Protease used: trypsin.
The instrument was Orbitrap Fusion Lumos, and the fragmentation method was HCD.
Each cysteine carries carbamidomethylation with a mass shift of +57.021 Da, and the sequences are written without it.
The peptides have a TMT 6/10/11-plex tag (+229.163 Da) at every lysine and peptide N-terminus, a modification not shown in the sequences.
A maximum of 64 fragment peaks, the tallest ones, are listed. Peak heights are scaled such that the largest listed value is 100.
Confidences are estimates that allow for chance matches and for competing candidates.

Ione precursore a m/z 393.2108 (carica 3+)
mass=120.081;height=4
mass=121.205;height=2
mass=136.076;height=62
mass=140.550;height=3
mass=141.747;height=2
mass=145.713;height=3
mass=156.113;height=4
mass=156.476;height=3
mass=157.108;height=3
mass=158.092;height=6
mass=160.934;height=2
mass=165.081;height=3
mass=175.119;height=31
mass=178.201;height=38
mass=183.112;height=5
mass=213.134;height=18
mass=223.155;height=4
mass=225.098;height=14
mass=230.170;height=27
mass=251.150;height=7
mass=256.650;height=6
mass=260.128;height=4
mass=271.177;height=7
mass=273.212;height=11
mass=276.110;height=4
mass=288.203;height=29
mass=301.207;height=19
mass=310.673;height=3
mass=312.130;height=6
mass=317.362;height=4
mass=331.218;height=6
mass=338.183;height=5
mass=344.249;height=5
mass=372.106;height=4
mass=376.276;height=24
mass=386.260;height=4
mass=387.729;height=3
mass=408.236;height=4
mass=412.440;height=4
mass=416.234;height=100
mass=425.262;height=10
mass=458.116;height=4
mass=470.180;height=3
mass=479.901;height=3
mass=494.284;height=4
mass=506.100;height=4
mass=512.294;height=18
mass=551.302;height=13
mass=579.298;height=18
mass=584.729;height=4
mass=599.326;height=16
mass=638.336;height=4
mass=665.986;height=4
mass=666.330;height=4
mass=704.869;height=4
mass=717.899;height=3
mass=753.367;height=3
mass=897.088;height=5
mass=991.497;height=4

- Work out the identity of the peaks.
  175.119  y1 +R
288.203  y2 +L
425.262  y3 +H
213.134  y3++
512.294  y4 +S
256.650  y4++
599.326  y5 +S
301.207  b1 +A
416.234  b2 +D
579.298  b3 +Y
666.330  b4 +S
753.367  b5 +S
157.108  y1-H2O
158.092  y1-NH3
271.177  y2-NH3
408.236  y3-NH3
494.284  y4-H2O
273.212  a1
551.302  a3
638.336  a4
223.155  int(HL-CO)
225.098  int(SH)
251.150  int(HL)
312.130  int(SSH)
338.183  int(SHL)
136.076  immonium Y
230.170  whole tag

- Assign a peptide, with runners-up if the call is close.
  ADYSSHLR, confident, 99%

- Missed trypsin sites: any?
  Missed cleavages: none.